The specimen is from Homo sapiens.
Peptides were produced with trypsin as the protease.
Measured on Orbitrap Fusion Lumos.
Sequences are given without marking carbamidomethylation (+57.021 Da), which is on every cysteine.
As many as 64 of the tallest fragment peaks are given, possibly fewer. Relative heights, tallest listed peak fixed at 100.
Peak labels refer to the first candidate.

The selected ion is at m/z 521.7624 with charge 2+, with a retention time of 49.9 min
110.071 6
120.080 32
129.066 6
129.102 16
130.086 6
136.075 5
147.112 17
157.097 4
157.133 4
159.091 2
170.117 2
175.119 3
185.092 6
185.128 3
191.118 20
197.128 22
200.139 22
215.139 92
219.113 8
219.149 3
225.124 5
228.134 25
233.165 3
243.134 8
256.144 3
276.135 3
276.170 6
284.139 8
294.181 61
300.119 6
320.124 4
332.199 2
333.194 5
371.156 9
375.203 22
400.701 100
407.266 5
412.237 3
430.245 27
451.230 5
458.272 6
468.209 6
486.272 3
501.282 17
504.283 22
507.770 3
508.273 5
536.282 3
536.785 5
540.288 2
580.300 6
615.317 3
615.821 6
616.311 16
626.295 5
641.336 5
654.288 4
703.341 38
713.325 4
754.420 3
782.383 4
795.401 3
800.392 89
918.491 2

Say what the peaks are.
y1-H2O 129.102; y1-NH3 130.086; y1 147.112; int PS-CO 157.097; imm. W 159.091; int PS 185.092; a2 215.139; b2-H2O 225.124; b2 243.134; int PW-CO 256.144; int PW 284.139; int PSD 300.119; y2 333.194; int PSDA 371.156; y7++ 400.701; y3-H2O 412.237; y3 430.245; int PSDAP 468.209; y4 501.282; y5 616.311; int PSDAPW 654.288; y6 703.341; y7-H2O 782.383; y7 800.392

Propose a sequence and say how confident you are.
EIPSDAPWK - 0.99

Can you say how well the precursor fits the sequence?
From the calculated m/z, 521.7638, an error of -2.7 ppm follows.

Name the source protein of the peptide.
Amine oxidase [flavin-containing] B (MAOB, P27338), residues 128 to 136.